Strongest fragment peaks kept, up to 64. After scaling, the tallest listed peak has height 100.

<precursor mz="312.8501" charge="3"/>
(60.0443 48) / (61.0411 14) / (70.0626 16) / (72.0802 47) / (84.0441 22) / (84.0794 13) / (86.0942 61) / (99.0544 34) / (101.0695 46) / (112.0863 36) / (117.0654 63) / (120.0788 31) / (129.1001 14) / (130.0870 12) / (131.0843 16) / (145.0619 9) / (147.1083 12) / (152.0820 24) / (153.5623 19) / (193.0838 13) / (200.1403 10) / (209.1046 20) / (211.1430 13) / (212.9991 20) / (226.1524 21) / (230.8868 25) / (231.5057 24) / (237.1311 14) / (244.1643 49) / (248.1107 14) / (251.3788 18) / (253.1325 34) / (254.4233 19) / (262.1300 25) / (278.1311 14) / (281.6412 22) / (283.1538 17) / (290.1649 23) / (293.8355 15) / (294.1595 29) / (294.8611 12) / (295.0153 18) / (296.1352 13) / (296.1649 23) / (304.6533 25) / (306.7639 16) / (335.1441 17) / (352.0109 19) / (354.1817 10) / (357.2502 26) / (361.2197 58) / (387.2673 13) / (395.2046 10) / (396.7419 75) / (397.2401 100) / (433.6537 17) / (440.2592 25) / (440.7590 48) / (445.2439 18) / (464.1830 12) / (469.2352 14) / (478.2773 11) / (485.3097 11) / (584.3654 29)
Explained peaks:
- 244.16: y2 +PK
- 357.25: y3 +L
- 485.31: y4 +Q
- 584.37: y5 +V
- 361.22: y6²⁺ +H
- 396.74: y7²⁺ +A
- 440.26: y8²⁺ +S
- 145.06: b2 +GS
- 130.09: y1-NH3
- 335.14: b4-H2O
- 281.64: b6-H2O²⁺
- 117.07: a2
- 296.14: internal-SAH
- 395.20: internal-SAHV
- 478.28: internal-HVQL
- 60.04: imm(S)
- 70.06: imm(P)
- 72.08: imm(V)
- 84.04: imm(Q-NH3)
- 86.09: imm(L/I)
First choice: GSAHVQLPK [confident]
PTMs: none; Elemental formula: C41H69N13O12; Calculated mass: 935.5189 Da; Mass error: +10.2 ppm; Organism: Haloferax mediterranei; Precursor neutral mass: 935.528 Da; Residues the ladder does not order: P8-K9

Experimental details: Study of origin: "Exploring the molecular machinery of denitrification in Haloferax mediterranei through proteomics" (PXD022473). The sample is from Haloferax mediterranei ATCC 33500. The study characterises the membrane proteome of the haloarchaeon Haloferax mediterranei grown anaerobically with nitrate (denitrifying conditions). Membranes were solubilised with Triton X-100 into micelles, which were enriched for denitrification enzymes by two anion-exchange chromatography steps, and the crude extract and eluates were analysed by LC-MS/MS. Digest: trypsin. MS/MS fragmentation: CID.